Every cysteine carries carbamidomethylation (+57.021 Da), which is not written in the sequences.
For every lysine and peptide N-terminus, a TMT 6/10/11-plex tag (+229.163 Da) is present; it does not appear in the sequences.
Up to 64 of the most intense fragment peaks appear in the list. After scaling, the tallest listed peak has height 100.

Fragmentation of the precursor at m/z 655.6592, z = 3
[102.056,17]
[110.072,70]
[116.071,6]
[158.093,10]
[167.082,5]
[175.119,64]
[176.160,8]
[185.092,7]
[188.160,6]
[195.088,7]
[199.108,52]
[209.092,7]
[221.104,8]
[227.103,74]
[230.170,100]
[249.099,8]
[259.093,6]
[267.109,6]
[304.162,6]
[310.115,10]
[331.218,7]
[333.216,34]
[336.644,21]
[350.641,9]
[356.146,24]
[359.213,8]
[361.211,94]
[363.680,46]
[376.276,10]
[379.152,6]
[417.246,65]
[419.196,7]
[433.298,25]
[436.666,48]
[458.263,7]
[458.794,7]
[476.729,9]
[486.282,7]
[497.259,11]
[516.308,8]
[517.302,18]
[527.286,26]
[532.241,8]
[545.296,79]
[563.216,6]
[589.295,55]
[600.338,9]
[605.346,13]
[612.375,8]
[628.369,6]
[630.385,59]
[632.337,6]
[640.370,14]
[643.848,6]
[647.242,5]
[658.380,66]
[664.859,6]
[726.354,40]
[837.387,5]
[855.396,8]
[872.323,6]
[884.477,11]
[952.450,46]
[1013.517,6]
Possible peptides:
1. MPSIPEEPEHGDLER (confident)
Precursor error: +2.3 ppm
Matched intensity: 82%
Species: Mus musculus
What each peak is:
102.056 imm E
110.072 imm H
158.093 y1-NH3
167.082 internal-PS-H2O
175.119 y1
185.092 internal-PS
195.088 internal-HG
199.108 internal-PE-CO
209.092 internal-PE-H2O
227.103 internal-PE
230.170 intact tag
249.099 internal-EH-H2O
259.093 internal-EE
267.109 internal-EH
304.162 y2
310.115 internal-HGD
333.216 a1
356.146 internal-PEE
361.211 b1
363.680 y6++
417.246 y3
419.196 y7-H2O++
458.263 b2
476.729 y8++
517.302 a3
527.286 b3-H2O
532.241 y9-H2O++
545.296 b3
589.295 y5
630.385 a4
640.370 b4-H2O
658.380 b4
726.354 y6
837.387 y7-H2O
855.396 y7
884.477 b6
952.450 y8
1013.517 b7

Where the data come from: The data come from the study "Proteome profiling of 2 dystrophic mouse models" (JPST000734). This one is from Mus musculus. Experimental condition: strain: C57BL/6 background; material: tibialis anterior muscle; health: mixed: healthy and Duchenne muscular dystrophy models; multiplexed genotypes: wild type, mdx, mdx52 (3 mice each); fraction: IEF fraction 33. Enzymatic digestion was performed using trypsin. Instrument = Q Exactive; fragmentation = HCD.